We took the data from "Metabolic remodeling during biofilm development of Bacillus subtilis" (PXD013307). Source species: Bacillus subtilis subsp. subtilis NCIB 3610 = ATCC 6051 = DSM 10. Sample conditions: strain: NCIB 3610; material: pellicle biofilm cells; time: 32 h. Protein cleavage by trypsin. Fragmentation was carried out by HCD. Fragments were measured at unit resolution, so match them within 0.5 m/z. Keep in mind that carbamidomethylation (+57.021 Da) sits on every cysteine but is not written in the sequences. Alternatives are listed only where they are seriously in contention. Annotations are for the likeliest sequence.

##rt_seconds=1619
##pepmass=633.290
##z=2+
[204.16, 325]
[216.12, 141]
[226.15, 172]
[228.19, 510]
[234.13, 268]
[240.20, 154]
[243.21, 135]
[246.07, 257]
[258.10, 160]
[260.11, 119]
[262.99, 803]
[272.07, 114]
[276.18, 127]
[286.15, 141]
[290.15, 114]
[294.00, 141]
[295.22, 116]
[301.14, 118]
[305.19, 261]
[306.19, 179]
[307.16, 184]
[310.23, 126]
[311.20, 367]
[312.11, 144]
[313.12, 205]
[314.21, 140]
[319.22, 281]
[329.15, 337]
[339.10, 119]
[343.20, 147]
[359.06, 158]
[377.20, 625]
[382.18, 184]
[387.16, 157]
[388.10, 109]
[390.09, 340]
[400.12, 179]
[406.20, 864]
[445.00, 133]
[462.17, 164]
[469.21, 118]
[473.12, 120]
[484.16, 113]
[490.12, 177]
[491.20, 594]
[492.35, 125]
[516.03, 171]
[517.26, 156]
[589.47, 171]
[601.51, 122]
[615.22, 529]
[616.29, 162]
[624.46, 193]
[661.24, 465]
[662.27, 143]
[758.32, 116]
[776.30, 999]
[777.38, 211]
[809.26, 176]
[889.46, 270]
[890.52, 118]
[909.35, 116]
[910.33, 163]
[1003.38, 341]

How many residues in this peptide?
It contains 12 residues.

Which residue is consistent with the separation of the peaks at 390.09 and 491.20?
The gap comes to 101.11. The residue that fits is threonine (T), residue mass 101.05.

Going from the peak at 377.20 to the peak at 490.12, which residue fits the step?
The residue matching the gap of 112.92 is leucine or isoleucine (L/I), residue mass 113.08.

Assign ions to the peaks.
y2 = 204.16 | b2 = 262.99 | y3-18 = 301.14 | y3 = 319.22 | b3-18 = 359.06 | b3 = 377.20 | y4 = 390.09 | a4 = 462.17 | b4-17 or y5-18 = 473.12 | b4 = 490.12 | y5 = 491.20 | y5 13C = 492.35 | parent-18^2 = 624.46 | y7 = 661.24 | b7-17 or y8-18 = 758.32 | y8 = 776.30 | y8 13C = 777.38 | y9 = 889.46 | y9 13C = 890.52 | y10 = 1003.38

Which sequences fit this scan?
DM(+15.99)NIDGITADGK
Conf.: 0.99

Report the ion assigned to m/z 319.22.
m/z 319.22 = y3; the last 3 residues (DGK), charge 1+.

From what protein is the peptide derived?
Aminopeptidase AmpS (ampS, P39762), residues 387 to 398.